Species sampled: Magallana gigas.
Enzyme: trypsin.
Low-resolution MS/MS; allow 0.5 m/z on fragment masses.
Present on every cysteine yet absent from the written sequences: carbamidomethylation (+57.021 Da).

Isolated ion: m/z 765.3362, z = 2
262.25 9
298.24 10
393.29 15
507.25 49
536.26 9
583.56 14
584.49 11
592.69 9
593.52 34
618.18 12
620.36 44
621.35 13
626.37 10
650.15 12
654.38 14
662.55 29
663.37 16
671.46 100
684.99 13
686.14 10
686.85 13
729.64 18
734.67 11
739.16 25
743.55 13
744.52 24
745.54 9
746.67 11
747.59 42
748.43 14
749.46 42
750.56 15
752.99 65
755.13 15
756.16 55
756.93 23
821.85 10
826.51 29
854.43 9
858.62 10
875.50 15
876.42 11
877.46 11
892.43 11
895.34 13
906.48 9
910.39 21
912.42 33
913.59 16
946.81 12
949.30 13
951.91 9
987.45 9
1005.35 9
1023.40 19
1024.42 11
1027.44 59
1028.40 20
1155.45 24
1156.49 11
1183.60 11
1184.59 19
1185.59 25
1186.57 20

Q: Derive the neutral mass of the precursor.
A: That works out to 1528.658 Da: (m/z − 1.00728) × 2.

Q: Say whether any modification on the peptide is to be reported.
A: Modifications to report: none.

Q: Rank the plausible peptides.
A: STWQDYELNMSR (high, 99%)

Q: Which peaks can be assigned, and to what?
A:
y10++	671.46
y8	1027.44
prec-H2O++	756.16
y4	507.25
y5	620.36
y6	749.46
y7	912.42
y9	1155.45
b7	910.39
y8 iso1	1028.40
b8	1023.40
y7 iso1	913.59
y6 iso1	750.56
y3	393.29
y5 iso1	621.35
b5	618.18
y9 iso1	1156.49
b8 iso1	1024.42
b7-H2O	892.43
b8-H2O	1005.35
y2	262.25

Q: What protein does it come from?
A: TIR domain-containing protein (A0A8W8JET8), residues 694 to 705 (other genes whose proteins hold it: 7).

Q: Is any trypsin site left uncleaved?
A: None were missed.